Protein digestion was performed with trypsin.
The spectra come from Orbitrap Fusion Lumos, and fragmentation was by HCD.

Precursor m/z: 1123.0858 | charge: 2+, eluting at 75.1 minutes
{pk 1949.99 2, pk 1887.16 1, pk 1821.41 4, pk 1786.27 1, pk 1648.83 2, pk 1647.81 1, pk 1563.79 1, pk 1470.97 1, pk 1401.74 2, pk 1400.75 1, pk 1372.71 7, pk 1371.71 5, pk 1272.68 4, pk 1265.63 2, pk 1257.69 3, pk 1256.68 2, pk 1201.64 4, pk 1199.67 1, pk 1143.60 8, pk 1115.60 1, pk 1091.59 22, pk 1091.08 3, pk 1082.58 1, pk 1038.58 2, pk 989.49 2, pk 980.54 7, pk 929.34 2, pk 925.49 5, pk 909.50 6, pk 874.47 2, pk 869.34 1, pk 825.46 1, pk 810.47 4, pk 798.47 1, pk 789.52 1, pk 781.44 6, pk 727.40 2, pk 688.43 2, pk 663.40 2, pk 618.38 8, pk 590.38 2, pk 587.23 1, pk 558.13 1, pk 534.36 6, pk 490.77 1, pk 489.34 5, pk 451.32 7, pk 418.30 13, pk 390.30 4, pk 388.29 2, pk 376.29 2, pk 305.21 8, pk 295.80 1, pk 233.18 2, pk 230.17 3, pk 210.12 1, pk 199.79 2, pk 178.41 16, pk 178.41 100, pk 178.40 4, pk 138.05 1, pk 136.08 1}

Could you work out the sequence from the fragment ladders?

The 2+ precursor ion, m/z 1123.0858, has neutral mass 2244.157 Da.

From a start of water plus a proton (19.018), the y ions read from the C-terminal end:
y1 451.32: +432.30 = K(+304.21)
y3 727.40: +276.08 = a gap consistent with E + M(+15.99)
y4 874.47: +147.07 = F
y5 989.49: +115.02 = D
y7 1265.63: +276.14 = a gap consistent with L/I + Y
From: last y ion; to: whole peptide (MH+); difference: 979.53 = residues not identified by this step

b series, N-terminal end first, starting from the mass of a proton (1.007):
b1 418.30: +417.29 = L/I with the terminal +304.21
b2 489.34: +71.04 = A
b3 618.38: +129.04 = E
b4 781.44: +163.06 = Y
b5 909.50: +128.06 = Q
b6 980.54: +71.04 = A
b7 1143.60: +163.06 = Y
b8 1256.68: +113.08 = L/I
b9 1371.71: +115.03 = D

Result: (tmtpro)-LAEYQAYLDF[gap 276.08]K(tmtpro), incomplete where a mass is shown. L is written for L/I.

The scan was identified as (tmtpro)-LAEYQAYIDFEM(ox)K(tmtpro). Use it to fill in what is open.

276.08 = EM(ox) (calculated 276.078)
Total: 2244.163 Da calculated, 2244.157 Da from the precursor.

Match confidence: 99%
What each peak is: 136.08 [Imm-Y], 305.21 [tag ion], 390.30 [a1], 418.30 [b1], 451.32 [y1], 489.34 [b2], 534.36 [y2-CH4SO], 590.38 [a3], 618.38 [b3], 663.40 [y3-CH4SO], 727.40 [y3], 781.44 [b4], 810.47 [y4-CH4SO], 874.47 [y4], 909.50 [b5], 925.49 [y5-CH4SO], 980.54 [b6], 989.49 [y5], 1038.58 [y6-CH4SO], 1115.60 [a7], 1143.60 [b7], 1201.64 [y7-CH4SO], 1256.68 [b8], 1265.63 [y7], 1272.68 [y8-CH4SO], 1371.71 [b9], 1372.71 [b9 isotope]